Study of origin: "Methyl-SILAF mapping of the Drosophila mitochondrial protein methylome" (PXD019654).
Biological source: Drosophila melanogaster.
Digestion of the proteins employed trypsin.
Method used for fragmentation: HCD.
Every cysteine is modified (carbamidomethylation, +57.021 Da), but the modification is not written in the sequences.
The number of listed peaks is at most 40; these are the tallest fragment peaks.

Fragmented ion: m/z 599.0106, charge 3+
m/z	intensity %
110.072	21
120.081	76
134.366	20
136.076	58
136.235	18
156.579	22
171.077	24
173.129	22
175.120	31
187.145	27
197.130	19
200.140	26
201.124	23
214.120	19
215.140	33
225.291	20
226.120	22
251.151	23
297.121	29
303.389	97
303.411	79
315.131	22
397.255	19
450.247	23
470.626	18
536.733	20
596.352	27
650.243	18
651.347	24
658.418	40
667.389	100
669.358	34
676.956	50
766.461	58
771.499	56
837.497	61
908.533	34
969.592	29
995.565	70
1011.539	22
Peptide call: QSVLTSAISAAVAAQHLK
Probability correct: 90%
Mods: none
Elemental formula: C78H135N23O25
Precursor error: +5.6 ppm
Bonds covered: 7 of 17
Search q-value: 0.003
Species: Drosophila melanogaster
Precursor neutral mass: 1794.010 Da
Assignments:
m/z 110.072: imm(H)
m/z 397.255: y3
m/z 450.247: internal AQHL
m/z 596.352: y5
m/z 667.389: y6
m/z 669.358: b7-H2O
m/z 766.461: y7
m/z 837.497: y8
m/z 908.533: y9
m/z 995.565: y10